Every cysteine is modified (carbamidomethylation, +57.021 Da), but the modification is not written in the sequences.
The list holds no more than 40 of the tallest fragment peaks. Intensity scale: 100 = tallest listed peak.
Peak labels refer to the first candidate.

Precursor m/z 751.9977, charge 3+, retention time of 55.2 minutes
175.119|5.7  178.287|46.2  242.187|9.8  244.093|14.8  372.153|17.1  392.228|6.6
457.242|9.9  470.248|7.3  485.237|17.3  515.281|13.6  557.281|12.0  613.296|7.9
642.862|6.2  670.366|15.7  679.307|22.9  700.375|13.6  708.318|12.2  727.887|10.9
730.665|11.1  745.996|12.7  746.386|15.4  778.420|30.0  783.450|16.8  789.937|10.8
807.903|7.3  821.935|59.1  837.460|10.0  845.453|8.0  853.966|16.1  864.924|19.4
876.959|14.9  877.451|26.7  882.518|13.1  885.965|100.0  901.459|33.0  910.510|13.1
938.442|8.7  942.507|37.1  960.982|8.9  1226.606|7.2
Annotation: y1 +R at 175.119; y4 +HTG at 470.248; y5 +S at 557.281; y6 +I at 670.366; y7 +L at 783.450; y7^2 at 392.228; y8 +V at 882.518; y14^2 at 727.887; y15^2 +C at 807.903; y16^2 +N at 864.924; y17^2 +M(ox) at 938.442; y18^3 +C at 679.307; y19^3 +S at 708.318; prec-CH4SO^3 at 730.665; prec-H2O^3 at 745.996
Best match: MSCM(ox)NCSDGDVVVLISHTGR, probability 95% or M(ox)SCMNCSDGDVVVLISHTGR, probability 5%
Precursor mass error: +2.9 ppm
Matched intensity: 25%
Bond coverage: 12 of 19
Source protein: HTH-type transcriptional regulator HexR (hexR, P46118)
Position in protein: 168-187
Species: Escherichia coli
Measured neutral mass: 2252.971 Da
Likely co-fragmented peptide: AGDQIQSGVDAAIKPGNTLPM(ox)R, 3+, precursor 752.39. Ions: b3 at 244.093; b4 at 372.153; b5 at 485.237; b6 at 613.296; y8 at 901.459; b13 at 1226.606

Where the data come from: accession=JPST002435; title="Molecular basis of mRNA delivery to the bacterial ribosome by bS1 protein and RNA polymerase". The sample originates from Escherichia coli. Recorded for this sample: fraction: peptide SEC fraction 9. The enzyme used for digestion was trypsin. How were the spectra acquired? On Orbitrap Fusion Lumos, using HCD.